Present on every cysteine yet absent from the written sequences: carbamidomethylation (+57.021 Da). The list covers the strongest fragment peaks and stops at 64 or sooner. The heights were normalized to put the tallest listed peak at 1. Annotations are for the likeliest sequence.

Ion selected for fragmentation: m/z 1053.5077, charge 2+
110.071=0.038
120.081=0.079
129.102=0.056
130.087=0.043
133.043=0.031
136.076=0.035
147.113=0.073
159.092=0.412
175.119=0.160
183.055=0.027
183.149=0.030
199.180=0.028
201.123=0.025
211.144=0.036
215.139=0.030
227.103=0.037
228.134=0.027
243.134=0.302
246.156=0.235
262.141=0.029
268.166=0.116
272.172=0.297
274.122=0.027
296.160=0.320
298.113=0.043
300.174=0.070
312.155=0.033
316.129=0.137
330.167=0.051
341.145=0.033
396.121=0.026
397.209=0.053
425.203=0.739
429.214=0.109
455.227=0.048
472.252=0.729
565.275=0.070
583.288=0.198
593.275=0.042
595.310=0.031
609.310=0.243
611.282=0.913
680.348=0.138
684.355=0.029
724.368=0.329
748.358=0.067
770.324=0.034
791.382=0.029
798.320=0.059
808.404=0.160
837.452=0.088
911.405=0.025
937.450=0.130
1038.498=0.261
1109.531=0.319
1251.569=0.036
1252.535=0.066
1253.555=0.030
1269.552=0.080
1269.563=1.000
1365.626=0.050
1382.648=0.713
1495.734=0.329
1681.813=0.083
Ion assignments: y11+ = 1269.563, b5+ = 611.282, b4+ = 425.203, y4+ = 472.252, y12+ = 1382.648, immonium W = 159.092, b6+ = 724.368, y13+ = 1495.734, b3+ = 296.160, y10+ = 1109.531, internal LE = 243.134, internal WL-CO = 272.172, y9+ = 1038.498, y5+ = 609.310, y2+ = 246.156, a5+ = 583.288, y7+ = 808.404, y1+ = 175.119, y6+ = 680.348, internal EW = 316.129, y8+ = 937.450, a3+ = 268.166, internal LEW = 429.214, b7+ = 837.452, y14+ = 1681.813, internal WL = 300.174, y11-NH3+ = 1252.535, a4+ = 397.209, y12-NH3+ = 1365.626, y4-NH3+ = 455.227, b5-H2O+ = 593.275, immonium H = 110.071, internal PE = 227.103, immonium C(cam) = 133.043, internal LE-CO = 215.139, y11-NH3+ 13C = 1253.555, y7-NH3+ = 791.382, internal IC = 274.122
Sequence: [Gln->pyro-Glu]-QALEWLICATEQAHPEAR
Reliability: 99%
Modified residues: cyclisation to pyroglutamate on the N-terminus | Elemental formula: C92H140N26O29S | Calculated monoisotopic mass: 2105.0000 Da | Precursor error: +0.4 ppm | Matched intensity: 89% | Stretches of unproven order: Q1-L3, P15-E16

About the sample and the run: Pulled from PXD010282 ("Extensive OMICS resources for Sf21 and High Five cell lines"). Organisms in this study: Spodoptera frugiperda and Trichoplusia ni. The sample: strain: Sf21; material: cells; extract: tryptic peptides, high pH reversed-phase prefractionated; method: MaxQuant Andromeda peak list, HCD FTMS. The sample was digested using trypsin. Fragment m/z values are singly charged equivalents where a charge could be assigned, and as recorded otherwise.